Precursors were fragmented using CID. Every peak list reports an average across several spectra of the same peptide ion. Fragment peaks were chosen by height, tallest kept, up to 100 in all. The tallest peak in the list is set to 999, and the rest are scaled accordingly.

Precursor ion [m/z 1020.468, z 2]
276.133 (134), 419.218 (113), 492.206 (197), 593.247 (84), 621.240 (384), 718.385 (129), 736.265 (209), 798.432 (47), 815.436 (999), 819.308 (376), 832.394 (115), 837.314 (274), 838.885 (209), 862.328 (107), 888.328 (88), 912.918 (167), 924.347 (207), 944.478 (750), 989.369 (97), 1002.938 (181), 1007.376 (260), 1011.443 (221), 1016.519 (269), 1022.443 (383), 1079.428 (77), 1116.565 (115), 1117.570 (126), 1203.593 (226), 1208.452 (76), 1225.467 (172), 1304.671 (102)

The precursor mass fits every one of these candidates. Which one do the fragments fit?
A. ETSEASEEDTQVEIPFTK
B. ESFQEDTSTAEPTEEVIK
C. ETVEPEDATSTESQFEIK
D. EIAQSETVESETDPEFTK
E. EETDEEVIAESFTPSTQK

B, ESFQEDTSTAEPTEEVIK.

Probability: 99%
Marked peaks:
815.44,y7
944.48,y8
621.24,b5
819.31,b7-H2O
837.31,b7
1007.38,b9-H2O
1203.59,y11
1011.44,precursor-H2O 2+
838.89,y15 2+
736.27,b6
924.35,b8
492.21,b4
1225.47,b11
276.13,internal FQ
718.39,y6
1117.57,y10 iso1
1116.57,y10
593.25,a5
1208.45,b11-NH3